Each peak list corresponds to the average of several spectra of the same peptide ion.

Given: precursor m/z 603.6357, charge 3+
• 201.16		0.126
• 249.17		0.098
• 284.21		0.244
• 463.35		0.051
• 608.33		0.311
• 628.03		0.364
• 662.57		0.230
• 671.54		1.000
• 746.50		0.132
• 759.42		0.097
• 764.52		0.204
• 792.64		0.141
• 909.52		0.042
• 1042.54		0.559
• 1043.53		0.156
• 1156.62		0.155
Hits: {"QPEISVLDYQSHQHK": "probable, 90%"}
Molecular formula: C79H121N23O26
Calculated monoisotopic mass: 1807.8853 Da
Bond coverage: 6 of 14
Stretches of unproven order: Q1-P2, E3-I4, V6-L7, D8-Y9, Q10-Q13, H14-K15
Peak assignments: 284.21 y2; 628.03 y10++; 662.57 y11-H2O++; 671.54 y11++; 746.50 y6-H2O; 764.52 y6; 792.64 y13++; 909.52 y7-H2O; 1042.54 y8; 1043.53 y8 13C; 1156.62 b10-NH3

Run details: The sample originates from Zea mays. Ions fragmented via HCD. Fragment m/z values are accurate only to about 0.5.